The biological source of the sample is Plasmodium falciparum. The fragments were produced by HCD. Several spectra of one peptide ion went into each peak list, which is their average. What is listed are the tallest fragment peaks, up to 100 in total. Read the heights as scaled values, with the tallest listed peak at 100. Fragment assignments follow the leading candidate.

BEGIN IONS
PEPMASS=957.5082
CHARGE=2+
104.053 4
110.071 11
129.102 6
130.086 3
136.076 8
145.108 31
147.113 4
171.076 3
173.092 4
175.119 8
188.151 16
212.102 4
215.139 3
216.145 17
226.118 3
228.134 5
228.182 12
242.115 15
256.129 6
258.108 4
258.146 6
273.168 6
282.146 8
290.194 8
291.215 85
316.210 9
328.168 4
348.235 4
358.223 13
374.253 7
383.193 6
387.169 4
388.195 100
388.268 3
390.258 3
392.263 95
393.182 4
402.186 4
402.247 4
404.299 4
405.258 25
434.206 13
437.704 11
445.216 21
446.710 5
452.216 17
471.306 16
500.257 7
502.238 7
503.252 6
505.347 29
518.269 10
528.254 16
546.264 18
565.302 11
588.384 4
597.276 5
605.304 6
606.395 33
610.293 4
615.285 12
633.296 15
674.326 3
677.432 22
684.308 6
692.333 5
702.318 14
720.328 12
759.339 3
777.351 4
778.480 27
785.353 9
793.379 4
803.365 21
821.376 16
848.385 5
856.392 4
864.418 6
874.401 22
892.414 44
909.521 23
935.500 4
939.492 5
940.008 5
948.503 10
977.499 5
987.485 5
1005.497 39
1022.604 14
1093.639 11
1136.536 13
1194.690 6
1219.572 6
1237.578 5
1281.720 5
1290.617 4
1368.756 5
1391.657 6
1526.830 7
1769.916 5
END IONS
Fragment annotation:
y1	291.22
y2	392.26
y3	505.35
y4	606.40
y5	677.43
y6	778.48
y7	909.52
y8	1022.60
y9	1093.64
y10	1194.69
y11	1281.72
y12	1368.76
y14	1526.83
b1	216.15
b2	273.17
b3	388.20
b4	445.22
b5	546.26
b6	633.30
b7	720.33
b8	821.38
b9	892.41
b10	1005.50
b11	1136.54
b12	1237.58
y2-18	374.25
y4-18	588.38
b5-18	528.25
b6-18	615.29
b7-18	702.32
b8-18	803.37
b9-18	874.40
b10-18	987.49
b12-18	1219.57
b13-18	1290.62
b14-18	1391.66
a1	188.15
a5	518.27
a6	605.30
a7	692.33
a8	793.38
a9	864.42
a10	977.50
p-18(2+)	948.50
TA internal	173.09
TI internal	215.14
immonium M	104.05
intact tag	145.11
Assignment: [+144.1021]-AGDGTSSTALMTATITK[+144.1021] (confident, 99%)
Theoretical neutral mass: 1913.0019 Da